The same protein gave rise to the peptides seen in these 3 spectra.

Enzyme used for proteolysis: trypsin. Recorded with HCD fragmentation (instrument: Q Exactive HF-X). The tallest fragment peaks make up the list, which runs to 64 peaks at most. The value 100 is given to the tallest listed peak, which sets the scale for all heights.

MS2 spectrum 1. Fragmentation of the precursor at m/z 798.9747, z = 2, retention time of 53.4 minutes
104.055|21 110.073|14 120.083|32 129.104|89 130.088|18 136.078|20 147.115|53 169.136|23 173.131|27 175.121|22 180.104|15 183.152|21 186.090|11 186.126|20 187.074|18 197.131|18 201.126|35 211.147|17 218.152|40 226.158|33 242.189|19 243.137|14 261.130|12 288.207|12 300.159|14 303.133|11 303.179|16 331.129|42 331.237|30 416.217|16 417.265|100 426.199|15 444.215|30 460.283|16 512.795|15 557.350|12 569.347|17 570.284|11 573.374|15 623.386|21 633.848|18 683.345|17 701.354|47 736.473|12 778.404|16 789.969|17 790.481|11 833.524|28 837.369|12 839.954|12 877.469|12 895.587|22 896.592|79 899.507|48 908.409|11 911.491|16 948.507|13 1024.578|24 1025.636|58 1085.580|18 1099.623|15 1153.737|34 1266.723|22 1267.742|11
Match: GSGELKEPIILELAK
Chance of being right: 99%
Runners-up: none
Peak assignments: 147.12 -> y1+, 218.15 -> y2+, 331.24 -> y3+, 460.28 -> y4+, 896.59 -> y8+, 1025.64 -> y9+, 1153.74 -> y10+, 331.13 -> b4+, 444.22 -> b5+, 701.35 -> b7+, 911.49 -> b9+, 1024.58 -> b10+, 512.80 -> b10++, 129.10 -> y1-H2O+, 130.09 -> y1-NH3+, 201.13 -> y2-NH3+, 426.20 -> b5-H2O+, 683.35 -> b7-H2O+, 303.13 -> a4+, 416.22 -> a5+, 789.97 -> precursor-H2O++, 300.16 -> int. GEL

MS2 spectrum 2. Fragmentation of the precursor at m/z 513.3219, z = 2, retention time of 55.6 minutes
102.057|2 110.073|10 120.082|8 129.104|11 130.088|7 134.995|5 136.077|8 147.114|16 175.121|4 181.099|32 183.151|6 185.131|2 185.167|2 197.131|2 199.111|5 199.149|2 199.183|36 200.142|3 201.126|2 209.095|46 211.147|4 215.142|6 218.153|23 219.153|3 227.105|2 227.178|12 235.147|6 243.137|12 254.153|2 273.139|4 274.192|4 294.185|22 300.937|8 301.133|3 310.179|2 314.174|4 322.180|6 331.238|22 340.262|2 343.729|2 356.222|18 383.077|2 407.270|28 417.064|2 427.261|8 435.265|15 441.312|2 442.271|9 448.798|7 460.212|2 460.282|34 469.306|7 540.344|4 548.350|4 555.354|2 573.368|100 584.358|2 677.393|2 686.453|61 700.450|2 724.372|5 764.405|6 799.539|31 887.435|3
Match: EPIILELAK
Chance of being right: 99%
Runners-up: none
Peak assignments: 147.11 -> y1+, 218.15 -> y2+, 331.24 -> y3+, 460.28 -> y4+, 573.37 -> y5+, 686.45 -> y6+, 343.73 -> y6++, 799.54 -> y7+, 448.80 -> y8++, 227.11 -> b2+, 129.10 -> y1-H2O+, 130.09 -> y1-NH3+, 200.14 -> y2-H2O+, 201.13 -> y2-NH3+, 442.27 -> y4-H2O+, 555.35 -> y5-H2O+, 209.10 -> b2-H2O+, 322.18 -> b3-H2O+, 435.27 -> b4-H2O+, 548.35 -> b5-H2O+, 677.39 -> b6-H2O+, 102.06 -> a1+, 199.11 -> a2+, 183.15 -> int. PI-CO, 185.13 -> int. LA, 199.18 -> int. II-CO, 211.15 -> int. PI, 215.14 -> int. LE-CO, 227.18 -> int. II, 243.14 -> int. LE, 314.17 -> int. ELA, 340.26 -> int. IIL, 356.22 -> int. ILE, 427.26 -> int. LELA, 469.31 -> int. IILE, 219.15 -> y2+ 13C

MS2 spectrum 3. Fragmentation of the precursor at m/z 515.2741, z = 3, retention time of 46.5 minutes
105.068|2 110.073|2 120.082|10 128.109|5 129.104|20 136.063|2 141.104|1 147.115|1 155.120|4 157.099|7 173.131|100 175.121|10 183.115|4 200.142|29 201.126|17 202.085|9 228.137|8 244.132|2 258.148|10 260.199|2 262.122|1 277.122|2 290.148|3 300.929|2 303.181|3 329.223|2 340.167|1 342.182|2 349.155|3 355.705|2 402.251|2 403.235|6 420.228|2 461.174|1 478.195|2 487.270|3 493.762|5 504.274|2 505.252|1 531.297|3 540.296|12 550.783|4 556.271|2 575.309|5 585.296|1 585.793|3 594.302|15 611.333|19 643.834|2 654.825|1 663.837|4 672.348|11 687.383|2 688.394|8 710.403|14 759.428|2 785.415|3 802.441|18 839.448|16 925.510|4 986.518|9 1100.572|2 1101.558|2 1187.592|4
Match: SIGVSNFEVAHLDR
Chance of being right: 99%
Runners-up: none
Peak assignments: 175.12 -> y1+, 290.15 -> y2+, 403.24 -> y3+, 540.30 -> y4+, 611.33 -> y5+, 710.40 -> y6+, 355.71 -> y6++, 839.45 -> y7+, 420.23 -> y7++, 986.52 -> y8+, 493.76 -> y8++, 1100.57 -> y9+, 550.78 -> y9++, 1187.59 -> y10+, 594.30 -> y10++, 643.83 -> y11++, 672.35 -> y12++, 201.13 -> b2+, 258.15 -> b3+, 585.30 -> y10-H2O++, 585.79 -> y10-NH3++, 663.84 -> y12-NH3++, 183.12 -> b2-H2O+, 173.13 -> a2+, 129.10 -> int. GV-CO, 157.10 -> int. GV, 202.09 -> int. SN, 244.13 -> int. GVS, 262.12 -> int. NF, 277.12 -> int. FE, 349.16 -> int. SNF, 110.07 -> imm. H, 120.08 -> imm. F

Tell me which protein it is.
Aldo/keto reductase (KII88_06155, A0AB35FZS0, Leuconostoc gelidum).

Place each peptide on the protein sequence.
SIGVSNFEVAHLDR (138-151), GSGELKEPIILELAK (196-210), EPIILELAK (202-210).

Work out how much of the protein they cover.
They account for 29 of the protein's 282 residues (10%).